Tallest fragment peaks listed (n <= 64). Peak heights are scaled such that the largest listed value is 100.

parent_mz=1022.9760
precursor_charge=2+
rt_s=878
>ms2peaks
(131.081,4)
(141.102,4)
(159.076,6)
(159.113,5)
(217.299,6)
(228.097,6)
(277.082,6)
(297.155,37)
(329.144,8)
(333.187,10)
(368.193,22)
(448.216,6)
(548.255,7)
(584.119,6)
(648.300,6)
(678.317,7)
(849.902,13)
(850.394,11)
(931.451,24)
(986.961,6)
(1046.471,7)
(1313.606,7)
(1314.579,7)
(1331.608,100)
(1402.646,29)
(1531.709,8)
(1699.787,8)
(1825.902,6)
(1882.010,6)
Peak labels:
m/z 333.187: y3
m/z 448.216: y4
m/z 648.300: y6
m/z 931.451: y9
m/z 1046.471: y10
m/z 1331.608: y13
m/z 1402.646: y14
m/z 849.902: y17(2+)
m/z 159.076: b2
m/z 1313.606: y13-H2O
m/z 1314.579: y13-NH3
m/z 228.097: b3-H2O
m/z 329.144: b4-H2O
m/z 131.081: a2
m/z 297.155: int. PAQ
m/z 368.193: int. PAQA
Suggested sequence: SASTPAQAPTSDSPVAEDASR
Confidence: 0.90
Mods: none
Chemical formula: C82H133N25O36
Precursor mass error: +1.4 ppm
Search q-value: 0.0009
Species: Homo sapiens
Measured neutral mass: 2043.937 Da
Order not fixed by the main ion series: S1-A2, S3-T4, P5-Q7, P9-S11, S13-V15, A16-E17, A19-R21

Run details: Sample: Homo sapiens. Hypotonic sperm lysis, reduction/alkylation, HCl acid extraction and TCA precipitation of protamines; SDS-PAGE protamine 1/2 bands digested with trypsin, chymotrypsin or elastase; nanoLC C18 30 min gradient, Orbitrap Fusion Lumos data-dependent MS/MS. Sample conditions: material: sperm; extract: acid-extracted protamines, gel bands of protamine 1 and 2. The digestion used trypsin. Instrument used: Orbitrap Fusion Lumos.